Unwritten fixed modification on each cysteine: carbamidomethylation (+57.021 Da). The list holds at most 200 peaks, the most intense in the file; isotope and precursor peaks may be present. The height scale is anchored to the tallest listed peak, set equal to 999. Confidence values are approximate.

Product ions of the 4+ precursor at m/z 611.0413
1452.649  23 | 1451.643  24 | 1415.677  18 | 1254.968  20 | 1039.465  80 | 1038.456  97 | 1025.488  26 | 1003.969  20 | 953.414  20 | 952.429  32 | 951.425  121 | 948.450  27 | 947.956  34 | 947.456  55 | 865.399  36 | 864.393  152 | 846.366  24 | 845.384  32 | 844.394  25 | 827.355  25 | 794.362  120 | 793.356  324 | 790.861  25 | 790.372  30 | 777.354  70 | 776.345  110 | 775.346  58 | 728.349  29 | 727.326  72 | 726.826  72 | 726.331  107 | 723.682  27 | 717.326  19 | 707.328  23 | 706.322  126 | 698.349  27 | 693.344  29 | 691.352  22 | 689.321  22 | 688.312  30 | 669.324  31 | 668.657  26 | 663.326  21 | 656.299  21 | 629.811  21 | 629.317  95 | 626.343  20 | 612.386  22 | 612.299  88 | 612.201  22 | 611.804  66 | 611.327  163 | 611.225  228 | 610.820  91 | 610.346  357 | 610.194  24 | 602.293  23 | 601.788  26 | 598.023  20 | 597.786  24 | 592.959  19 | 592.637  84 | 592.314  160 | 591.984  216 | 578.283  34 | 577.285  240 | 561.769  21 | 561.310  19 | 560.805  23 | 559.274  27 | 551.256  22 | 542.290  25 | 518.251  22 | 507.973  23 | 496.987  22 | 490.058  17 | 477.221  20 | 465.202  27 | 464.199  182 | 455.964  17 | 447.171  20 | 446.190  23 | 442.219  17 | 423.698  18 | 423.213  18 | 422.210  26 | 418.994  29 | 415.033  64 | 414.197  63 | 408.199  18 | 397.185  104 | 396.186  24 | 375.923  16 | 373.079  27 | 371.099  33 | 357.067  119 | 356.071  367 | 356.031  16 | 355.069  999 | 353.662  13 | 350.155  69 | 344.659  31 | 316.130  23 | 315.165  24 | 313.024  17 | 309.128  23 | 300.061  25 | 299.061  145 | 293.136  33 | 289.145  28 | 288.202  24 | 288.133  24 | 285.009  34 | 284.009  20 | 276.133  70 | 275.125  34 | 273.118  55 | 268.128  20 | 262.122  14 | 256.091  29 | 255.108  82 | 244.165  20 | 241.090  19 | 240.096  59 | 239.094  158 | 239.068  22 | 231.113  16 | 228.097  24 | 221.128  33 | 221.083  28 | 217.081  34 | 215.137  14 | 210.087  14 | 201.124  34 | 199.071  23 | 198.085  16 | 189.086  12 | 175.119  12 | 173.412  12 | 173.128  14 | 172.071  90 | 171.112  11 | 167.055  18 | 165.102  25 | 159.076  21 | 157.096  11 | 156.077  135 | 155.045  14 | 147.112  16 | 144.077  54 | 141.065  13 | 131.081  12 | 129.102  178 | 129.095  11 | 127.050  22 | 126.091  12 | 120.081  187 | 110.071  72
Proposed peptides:
1. NGTFQNSLKPSTQSSASELNGHH [99%]
Modifications: none; Molecular formula: C101H157N33O38; Calculated monoisotopic mass: 2440.1367 Da; Precursor error: -0.3 ppm; Matched intensity: 41%; From protein: Ubiquitin-associated protein 1 (UBAP1, Q9NZ09); Residues: 295-317; Protein's organism: Homo sapiens; Precursor neutral mass: 2440.136 Da; Residues whose order the peaks leave open: N1-G2, F4-Q5, N6-L8, P10-Q13
Explained peaks: 110.071 [imm(H)] | 120.081 [imm(F)] | 131.081 [GT-CO internal] | 141.065 [GT-H2O internal] | 144.077 [a2+] | 155.045 [b2-NH3+] | 156.077 [y1+] | 159.076 [GT internal] | 172.071 [b2+] | 173.128 [SL-CO internal] | 189.086 [ST internal] | 199.071 [SE-H2O internal] | 201.124 [SL internal] | 217.081 [SE internal] | 255.108 [b3-H2O+] | 256.091 [b3-NH3+] | 273.118 [b3+] | 275.125 [y2-H2O+] | 276.133 [FQ internal] | 289.145 [y5++] | 293.136 [y2+] | 309.128 [NGH internal] | 315.165 [NSL internal] | 344.659 [y6-H2O++] | 350.155 [y3+] | 353.662 [y6++] | 397.185 [y7++] | 414.197 [PSTQ internal] | 423.698 [y8-H2O++] | 446.190 [y4-H2O+] | 447.171 [y4-NH3+] | 464.199 [y4+] | 465.202 [y4+ 13C] | 577.285 [y5+] | 629.317 [b12-H2O++] | 629.811 [b12-NH3++] | 688.312 [y6-H2O+] | 689.321 [y6-H2O+ 13C] | 693.344 [b13-H2O++] | 706.322 [y6+] | 707.328 [y6+ 13C] | 717.326 [y14-H2O++] | 723.682 [y20+++] | 726.331 [y14++] | 726.826 [y14++ 13C] | 727.326 [y14++ 13C2] | 775.346 [y7-H2O+] | 790.372 [y15++] | 793.356 [y7+] | 794.362 [y7+ 13C] | 844.394 [b8-H2O+] | 845.384 [b8-NH3+] | 864.393 [y8+] | 865.399 [y8+ 13C] | 947.456 [y18++] | 947.956 [y18++ 13C] | 948.450 [y18++ 13C2] | 951.425 [y9+] | 952.429 [y9+ 13C] | 1038.456 [y10+] | 1039.465 [y10+ 13C] | 1451.643 [y14+] | 1452.649 [y14+ 13C]

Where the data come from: The sample under study is from Homo sapiens. Fragmentation type: HCD.